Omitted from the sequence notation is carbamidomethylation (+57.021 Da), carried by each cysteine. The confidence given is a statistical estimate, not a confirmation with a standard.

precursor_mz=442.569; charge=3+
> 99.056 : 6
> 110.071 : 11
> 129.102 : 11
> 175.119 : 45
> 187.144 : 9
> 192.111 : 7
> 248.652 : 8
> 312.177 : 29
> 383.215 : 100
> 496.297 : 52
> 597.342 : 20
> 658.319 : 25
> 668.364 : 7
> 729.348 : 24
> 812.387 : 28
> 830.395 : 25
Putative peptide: GSVREEATLAHR (very strong, 99%)
Elemental formula: C54H92N20O19; Intensity explained: 92%; Cleavages seen: 6 of 11; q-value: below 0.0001; Neutral mass: 1324.685 Da; Order not shown by the fragments: G1-E6
Fragment annotation:
110.071  imm H
175.119  y1
192.111  y3++
248.652  y4++
312.177  y2
383.215  y3
496.297  y4
597.342  y5
658.319  b6
729.348  b7
812.387  b8-H2O
830.395  b8

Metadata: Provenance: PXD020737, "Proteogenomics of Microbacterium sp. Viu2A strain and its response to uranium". This one is from Microbacterium sp. The sample: strain: Viu2A. Protein cleavage by trypsin. Which instrument? Q Exactive HF.